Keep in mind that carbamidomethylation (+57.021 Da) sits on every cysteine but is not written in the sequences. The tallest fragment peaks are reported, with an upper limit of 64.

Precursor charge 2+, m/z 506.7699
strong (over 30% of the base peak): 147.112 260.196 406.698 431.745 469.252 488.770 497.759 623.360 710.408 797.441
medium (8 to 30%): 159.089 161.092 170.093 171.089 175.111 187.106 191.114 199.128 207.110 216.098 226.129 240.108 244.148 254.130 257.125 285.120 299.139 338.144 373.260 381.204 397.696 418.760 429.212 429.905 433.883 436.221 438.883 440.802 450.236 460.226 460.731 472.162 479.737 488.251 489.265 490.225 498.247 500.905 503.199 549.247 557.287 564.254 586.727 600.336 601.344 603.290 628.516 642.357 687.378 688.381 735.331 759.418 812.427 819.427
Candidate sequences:
1) GGTSSSYILK | 0.90
Elemental formula: C44H73N11O16
Calculated monoisotopic mass: 1011.5237 Da
Share of listed intensity explained: 31%
Cleavages seen: 4 of 9
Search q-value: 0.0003
From protein: Signal peptidase (TGME49_214090, S8EZH5)
Position in protein: 42-51
Peak identities: 147.112 y1, 260.196 y2, 710.408 y6, 797.441 y7, 216.098 b3, 469.252 y9-H2O++, 285.120 b4-H2O, 735.331 b8-H2O, 497.759 p-H2O++

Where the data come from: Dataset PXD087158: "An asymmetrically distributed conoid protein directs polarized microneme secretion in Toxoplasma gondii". The sample was sourced from Toxoplasma gondii ME49. Recorded for this sample: extract: streptavidin enrichment of biotinylated proteins, in-gel tryptic digest. The peptides result from digestion with trypsin.